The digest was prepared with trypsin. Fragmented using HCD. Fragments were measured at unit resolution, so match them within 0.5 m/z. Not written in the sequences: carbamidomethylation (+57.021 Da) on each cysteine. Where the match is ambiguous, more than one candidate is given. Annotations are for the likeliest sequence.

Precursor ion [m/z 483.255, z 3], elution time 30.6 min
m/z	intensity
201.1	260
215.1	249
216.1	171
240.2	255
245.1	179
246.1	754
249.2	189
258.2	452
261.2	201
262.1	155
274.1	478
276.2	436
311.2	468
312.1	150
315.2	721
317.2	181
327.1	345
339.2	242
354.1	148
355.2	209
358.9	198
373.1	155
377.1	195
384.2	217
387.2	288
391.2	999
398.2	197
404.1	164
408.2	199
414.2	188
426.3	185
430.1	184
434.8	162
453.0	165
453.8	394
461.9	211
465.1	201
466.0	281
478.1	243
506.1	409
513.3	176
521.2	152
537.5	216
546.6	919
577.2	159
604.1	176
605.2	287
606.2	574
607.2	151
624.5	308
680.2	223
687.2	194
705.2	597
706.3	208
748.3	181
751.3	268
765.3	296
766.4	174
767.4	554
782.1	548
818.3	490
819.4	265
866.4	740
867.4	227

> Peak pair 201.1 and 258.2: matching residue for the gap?
The gap is 57.1, which matches glycine (G), residue mass 57.0.

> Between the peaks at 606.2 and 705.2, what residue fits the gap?
The spacing of 99.0 matches valine (V), whose residue mass is 99.1.

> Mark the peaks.
b2 201.1, b3-H2O 240.2, b3 258.2, y2 276.2, y8³⁺ 311.2, b4-H2O 339.2, y3 391.2, y9²⁺ 546.6, y5 606.2, y5 13C 607.2, y11²⁺ 624.5, y6 705.2, y6 13C 706.3, y7 818.3, y7 13C 819.4

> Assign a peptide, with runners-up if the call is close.
1. EAGVCLIVSKDEK [99%]